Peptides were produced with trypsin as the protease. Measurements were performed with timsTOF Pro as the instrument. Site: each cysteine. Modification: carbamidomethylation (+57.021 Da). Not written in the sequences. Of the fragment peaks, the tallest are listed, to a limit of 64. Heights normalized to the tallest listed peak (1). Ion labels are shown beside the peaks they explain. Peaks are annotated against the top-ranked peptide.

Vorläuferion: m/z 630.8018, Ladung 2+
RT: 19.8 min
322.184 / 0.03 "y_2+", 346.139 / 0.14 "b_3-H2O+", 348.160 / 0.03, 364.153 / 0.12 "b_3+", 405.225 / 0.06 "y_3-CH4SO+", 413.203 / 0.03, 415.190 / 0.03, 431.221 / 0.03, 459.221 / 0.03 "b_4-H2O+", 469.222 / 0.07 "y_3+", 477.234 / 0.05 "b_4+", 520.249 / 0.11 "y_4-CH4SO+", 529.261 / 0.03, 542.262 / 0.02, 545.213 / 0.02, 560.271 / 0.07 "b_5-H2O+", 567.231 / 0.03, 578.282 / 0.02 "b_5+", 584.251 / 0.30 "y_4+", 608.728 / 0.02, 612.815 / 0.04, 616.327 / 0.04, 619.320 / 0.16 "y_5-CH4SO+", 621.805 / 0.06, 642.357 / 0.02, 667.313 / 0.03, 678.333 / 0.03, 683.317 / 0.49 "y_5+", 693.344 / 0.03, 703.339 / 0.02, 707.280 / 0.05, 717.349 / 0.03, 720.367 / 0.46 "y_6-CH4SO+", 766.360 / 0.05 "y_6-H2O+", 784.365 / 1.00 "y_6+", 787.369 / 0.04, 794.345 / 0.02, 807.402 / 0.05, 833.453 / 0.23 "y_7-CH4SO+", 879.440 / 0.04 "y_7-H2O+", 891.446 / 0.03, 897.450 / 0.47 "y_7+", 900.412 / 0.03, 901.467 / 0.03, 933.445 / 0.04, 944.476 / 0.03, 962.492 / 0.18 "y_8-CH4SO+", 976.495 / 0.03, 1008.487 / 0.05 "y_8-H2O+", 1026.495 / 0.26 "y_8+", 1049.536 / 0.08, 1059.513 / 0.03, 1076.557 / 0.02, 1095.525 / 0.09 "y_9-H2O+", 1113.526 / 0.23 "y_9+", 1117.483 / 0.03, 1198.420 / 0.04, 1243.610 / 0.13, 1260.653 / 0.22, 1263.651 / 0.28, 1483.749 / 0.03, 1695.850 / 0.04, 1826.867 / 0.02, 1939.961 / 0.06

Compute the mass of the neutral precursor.
Neutral mass: 1259.589 Da; formula: (m/z − 1.00728) × 2.

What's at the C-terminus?
Arginine (R).

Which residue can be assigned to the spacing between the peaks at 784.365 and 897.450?
Delta = 113.085; match: leucine or isoleucine (L/I) (residue mass 113.084).

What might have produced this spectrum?
FSELTVDM[Oxidation]FR - 0.99

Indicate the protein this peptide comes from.
Protein SCAI (Scai, Q8C8N2), residues 290 to 299.

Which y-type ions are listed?
y2, y3, y4, y5, y6, y7, y8 and y9.

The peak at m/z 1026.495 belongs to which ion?
m/z 1026.495 is identified as y_8+, representing the last 8 residues (ELTVDMFR), charge 1+.